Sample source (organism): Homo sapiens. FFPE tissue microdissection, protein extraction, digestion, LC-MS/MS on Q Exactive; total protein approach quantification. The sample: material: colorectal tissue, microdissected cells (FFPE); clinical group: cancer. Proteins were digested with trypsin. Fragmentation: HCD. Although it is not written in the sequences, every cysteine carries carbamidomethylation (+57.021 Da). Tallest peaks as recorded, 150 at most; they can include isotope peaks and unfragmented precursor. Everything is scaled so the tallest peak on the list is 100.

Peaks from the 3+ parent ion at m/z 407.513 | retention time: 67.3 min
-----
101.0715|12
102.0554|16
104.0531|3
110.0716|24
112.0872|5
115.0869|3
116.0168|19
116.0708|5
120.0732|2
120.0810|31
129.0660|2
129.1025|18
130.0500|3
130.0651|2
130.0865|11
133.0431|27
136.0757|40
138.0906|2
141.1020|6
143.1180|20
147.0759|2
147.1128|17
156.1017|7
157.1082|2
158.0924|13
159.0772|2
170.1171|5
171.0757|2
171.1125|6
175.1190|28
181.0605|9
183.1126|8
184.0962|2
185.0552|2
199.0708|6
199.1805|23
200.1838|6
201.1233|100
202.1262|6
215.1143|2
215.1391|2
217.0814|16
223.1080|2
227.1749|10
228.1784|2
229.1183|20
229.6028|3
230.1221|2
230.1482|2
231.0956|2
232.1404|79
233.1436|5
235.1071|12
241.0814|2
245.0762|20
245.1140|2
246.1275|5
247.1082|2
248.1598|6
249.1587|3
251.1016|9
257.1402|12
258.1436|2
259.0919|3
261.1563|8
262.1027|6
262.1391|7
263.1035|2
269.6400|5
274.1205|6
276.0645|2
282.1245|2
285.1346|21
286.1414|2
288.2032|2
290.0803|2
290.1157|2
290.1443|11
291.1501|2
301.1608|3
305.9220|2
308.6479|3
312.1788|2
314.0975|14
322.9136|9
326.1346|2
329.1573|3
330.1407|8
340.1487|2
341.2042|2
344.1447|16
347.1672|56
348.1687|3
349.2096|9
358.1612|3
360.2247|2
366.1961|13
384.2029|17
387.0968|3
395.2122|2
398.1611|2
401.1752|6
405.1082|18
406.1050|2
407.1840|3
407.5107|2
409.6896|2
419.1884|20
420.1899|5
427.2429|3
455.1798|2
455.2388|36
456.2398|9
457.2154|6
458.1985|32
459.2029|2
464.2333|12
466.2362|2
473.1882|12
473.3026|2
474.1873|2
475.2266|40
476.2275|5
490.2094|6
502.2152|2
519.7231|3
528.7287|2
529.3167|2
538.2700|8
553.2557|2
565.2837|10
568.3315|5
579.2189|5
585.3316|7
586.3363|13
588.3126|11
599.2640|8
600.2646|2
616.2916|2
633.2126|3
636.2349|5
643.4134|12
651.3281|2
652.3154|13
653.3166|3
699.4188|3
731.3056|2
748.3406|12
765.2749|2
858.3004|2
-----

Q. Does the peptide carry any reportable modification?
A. Yes. Modification list: deamidation on N8.

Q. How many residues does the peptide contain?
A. 10 amino acid residues.

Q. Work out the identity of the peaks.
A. 175.12 is y1+ +R; 232.14 is y2+ +G; 347.17 is y3+ +N(deam); 475.23 is y4+ +Q; 588.31 is y5+ +L; 748.34 is y6+ +C; 553.26 is y9++ +IDE; 229.12 is b2+ +DI; 344.14 is b3+ +D; 473.19 is b4+ +E; 633.21 is b5+ +C; 157.11 is y1-H2O+; 158.09 is y1-NH3+; 215.11 is y2-NH3+; 329.16 is y3-H2O+; 330.14 is y3-NH3+; 457.22 is y4-H2O+; 458.20 is y4-NH3+; 229.60 is y4-NH3++; 326.13 is b3-H2O+; 455.18 is b4-H2O+; 201.12 is a2+; 407.51 is prec+++; 340.15 is int IDE-H2O; 358.16 is int IDE; 387.10 is int DEC-H2O; 405.11 is int DEC; 101.07 is imm(Q); 102.06 is imm(E); 112.09 is imm(R-NH3); 133.04 is imm(C(cam)); 202.13 is a2+ M+1; 230.12 is b2+ M+1; 233.14 is y2+ M+1; 348.17 is y3+ M+1; 459.20 is y4-NH3+ M+1; 474.19 is b4+ M+1; 476.23 is y4+ M+1

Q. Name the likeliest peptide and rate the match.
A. DIDECLQN(deam)GR - very strong

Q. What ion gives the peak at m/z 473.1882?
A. The peak at m/z 473.1882 is b4+: the first 4 residues (DIDE), charge 1+.

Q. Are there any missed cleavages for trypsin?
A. No missed sites.

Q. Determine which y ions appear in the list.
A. y1, y2, y3, y4, y5, y6 and y9.